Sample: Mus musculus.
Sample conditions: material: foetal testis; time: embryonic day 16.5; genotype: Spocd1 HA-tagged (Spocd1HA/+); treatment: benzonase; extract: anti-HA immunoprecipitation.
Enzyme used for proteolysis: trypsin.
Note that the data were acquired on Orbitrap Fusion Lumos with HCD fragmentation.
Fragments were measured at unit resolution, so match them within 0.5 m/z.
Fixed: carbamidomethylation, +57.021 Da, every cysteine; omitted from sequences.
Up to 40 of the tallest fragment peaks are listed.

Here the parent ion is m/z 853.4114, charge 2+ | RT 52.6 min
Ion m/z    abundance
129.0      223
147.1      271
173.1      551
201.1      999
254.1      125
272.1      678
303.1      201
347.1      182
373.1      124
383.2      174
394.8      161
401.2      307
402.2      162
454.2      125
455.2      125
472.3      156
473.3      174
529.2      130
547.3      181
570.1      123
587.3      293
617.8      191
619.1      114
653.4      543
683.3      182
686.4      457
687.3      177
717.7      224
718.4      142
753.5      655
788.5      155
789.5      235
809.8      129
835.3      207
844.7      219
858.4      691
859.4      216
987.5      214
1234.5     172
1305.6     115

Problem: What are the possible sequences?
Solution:
* SLAEACSEGDVNAVRK, 99%

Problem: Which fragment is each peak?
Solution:
129.0	y1-H2O
147.1	y1
173.1	a2
201.1	b2
254.1	b3-H2O
272.1	b3
303.1	y2
373.1	a4
383.2	b4-H2O
401.2	b4
402.2	y3
454.2	b5-H2O
455.2	b5-NH3 or y4-H2O
472.3	b5
473.3	y4
587.3	y5
617.8	y11++
653.4	y12++
686.4	y6
687.3	y6 M+1
717.7	y13++
753.5	y14++
809.8	y15++
844.7	precursor-H2O++
858.4	y8
859.4	y8 M+1
987.5	y9
1234.5	y11
1305.6	y12

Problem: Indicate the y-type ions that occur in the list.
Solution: y1, y2, y3, y4, y5, y6, y8, y9, y11, y12, y13, y14 and y15.